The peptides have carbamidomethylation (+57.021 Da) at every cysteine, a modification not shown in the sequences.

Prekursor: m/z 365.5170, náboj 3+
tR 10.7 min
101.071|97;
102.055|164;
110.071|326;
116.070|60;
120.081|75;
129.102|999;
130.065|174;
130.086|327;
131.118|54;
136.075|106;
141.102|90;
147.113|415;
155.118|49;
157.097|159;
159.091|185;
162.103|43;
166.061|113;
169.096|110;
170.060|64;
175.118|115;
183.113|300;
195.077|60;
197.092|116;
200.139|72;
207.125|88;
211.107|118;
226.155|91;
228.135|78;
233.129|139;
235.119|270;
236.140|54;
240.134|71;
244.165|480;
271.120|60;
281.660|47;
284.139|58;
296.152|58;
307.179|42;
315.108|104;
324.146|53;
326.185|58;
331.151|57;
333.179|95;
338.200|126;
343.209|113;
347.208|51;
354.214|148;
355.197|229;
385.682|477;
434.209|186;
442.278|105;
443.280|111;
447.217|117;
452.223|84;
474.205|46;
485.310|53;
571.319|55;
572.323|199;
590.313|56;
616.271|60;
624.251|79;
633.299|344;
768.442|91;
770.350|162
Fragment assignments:
147.113  y1
333.179  y3
447.217  y4
633.299  y5
770.350  y6
385.682  y6^2
434.209  y7^2
228.135  b2
129.102  y1-H2O
130.086  y1-NH3
616.271  y5-NH3
211.107  b2-NH3
307.179  b3-H2O
200.139  a2
102.055  E immonium
110.071  H immonium
159.091  W immonium
Putative IDs:
#1 LNPHWNGEK, 99%
Modified residues: none; Chemical formula: C49H71N15O14; Theoretical neutral mass: 1093.5305 Da; Error: -1.2 ppm; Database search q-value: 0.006; Observed mass: 1093.529 Da; Stretches of unproven order: L1-N2, G7-E8

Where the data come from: Cleavage enzyme: trypsin. The data come from Orbitrap Exploris 480.